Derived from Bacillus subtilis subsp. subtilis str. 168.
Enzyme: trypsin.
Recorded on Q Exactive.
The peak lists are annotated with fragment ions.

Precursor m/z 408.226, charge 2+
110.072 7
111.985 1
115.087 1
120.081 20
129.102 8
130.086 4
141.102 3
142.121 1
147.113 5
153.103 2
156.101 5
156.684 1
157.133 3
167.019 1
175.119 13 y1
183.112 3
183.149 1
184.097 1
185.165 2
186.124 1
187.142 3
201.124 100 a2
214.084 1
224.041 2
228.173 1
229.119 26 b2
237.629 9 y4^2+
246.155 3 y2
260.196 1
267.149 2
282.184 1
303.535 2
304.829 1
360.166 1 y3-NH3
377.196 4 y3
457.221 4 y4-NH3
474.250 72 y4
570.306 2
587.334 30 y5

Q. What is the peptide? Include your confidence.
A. DILPMAR
Confidence in the match: confident, 99%

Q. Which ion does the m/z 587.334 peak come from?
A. That's y5 at m/z 587.334, in other words the last 5 residues (LPMAR), charge 1+.

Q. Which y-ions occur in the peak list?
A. y1, y2, y3, y4 and y5.

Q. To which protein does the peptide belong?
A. GTP 3',8-cyclase (moaA, P39757), residues 180 to 186.

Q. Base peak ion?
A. You are looking at a2 at m/z 201.124, which corresponds to the first 2 residues (DI), charge 1+, minus CO.